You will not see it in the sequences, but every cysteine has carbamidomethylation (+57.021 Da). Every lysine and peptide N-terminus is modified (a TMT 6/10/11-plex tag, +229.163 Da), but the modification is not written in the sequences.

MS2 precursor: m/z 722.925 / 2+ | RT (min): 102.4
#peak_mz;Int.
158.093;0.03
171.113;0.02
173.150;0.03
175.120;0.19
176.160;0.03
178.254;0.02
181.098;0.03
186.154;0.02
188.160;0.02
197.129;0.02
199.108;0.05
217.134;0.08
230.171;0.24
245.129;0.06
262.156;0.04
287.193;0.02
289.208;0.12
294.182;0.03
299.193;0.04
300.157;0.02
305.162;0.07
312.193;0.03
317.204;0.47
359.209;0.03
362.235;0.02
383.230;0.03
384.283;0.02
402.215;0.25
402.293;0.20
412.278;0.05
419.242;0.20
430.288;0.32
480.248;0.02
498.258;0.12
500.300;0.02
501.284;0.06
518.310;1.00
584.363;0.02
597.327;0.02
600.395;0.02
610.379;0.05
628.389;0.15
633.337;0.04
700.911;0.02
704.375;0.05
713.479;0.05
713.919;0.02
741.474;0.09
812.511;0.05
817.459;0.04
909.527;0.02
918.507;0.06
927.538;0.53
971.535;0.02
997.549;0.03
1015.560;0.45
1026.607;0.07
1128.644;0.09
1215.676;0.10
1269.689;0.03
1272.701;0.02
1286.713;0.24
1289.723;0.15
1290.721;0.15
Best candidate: SLPTIADVPFR, 99%
Modifications: only the fixed ones
Chemical formula: C64[13C]4H110N15[15N]O18
Calculated monoisotopic mass: 1443.8289 Da
Backbone bonds with an ion: 9 of 10
Protein: 4Fe-4S ferredoxin-type domain-containing protein (Dhaf_3083, B8G045)
Position in protein: 447-457
Species: Desulfitobacterium hafniense
Residues whose order the peaks leave open: P9-F10
What each peak is: 158.093 y1-NH3, 171.113 internal PT-CO, 175.120 y1, 181.098 internal PT-H2O, 197.129 internal VP, 199.108 internal PT, 217.134 internal PF-CO, 230.171 intact tag, 245.129 internal PF, 289.208 a1, 294.182 internal LPT-H2O, 300.157 internal IAD, 305.162 y2-NH3, 312.193 internal LPT, 317.204 b1, 383.230 internal PTIA, 402.215 y3-NH3, 402.293 a2, 412.278 b2-H2O, 419.242 y3, 430.288 b2, 498.258 internal PTIAD, 500.300 y4-H2O, 501.284 y4-NH3, 518.310 y4, 597.327 internal PTIADV, 600.395 a4, 610.379 b4-H2O, 628.389 b4, 633.337 y5, 704.375 y6, 713.479 a5, 713.919 prec-H2O^2+, 741.474 b5, 812.511 b6, 817.459 y7, 909.527 b7-H2O, 918.507 y8, 927.538 b7, 997.549 y9-H2O, 1015.560 y9, 1026.607 b8, 1128.644 y10

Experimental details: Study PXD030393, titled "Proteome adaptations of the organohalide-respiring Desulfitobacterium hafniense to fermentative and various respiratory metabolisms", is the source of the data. organism=Desulfitobacterium hafniense DCB-2. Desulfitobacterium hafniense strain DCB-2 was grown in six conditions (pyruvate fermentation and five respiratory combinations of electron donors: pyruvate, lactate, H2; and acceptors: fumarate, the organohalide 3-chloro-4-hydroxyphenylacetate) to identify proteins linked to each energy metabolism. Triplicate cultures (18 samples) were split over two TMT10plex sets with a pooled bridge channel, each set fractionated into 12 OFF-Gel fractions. Experimental condition: strain: DCB-2; material: cells; extract: OFF-Gel peptide fraction; fraction: 04. Digestion of the proteins employed trypsin. Instrument used: Orbitrap Fusion Lumos. Fragmentation used: HCD.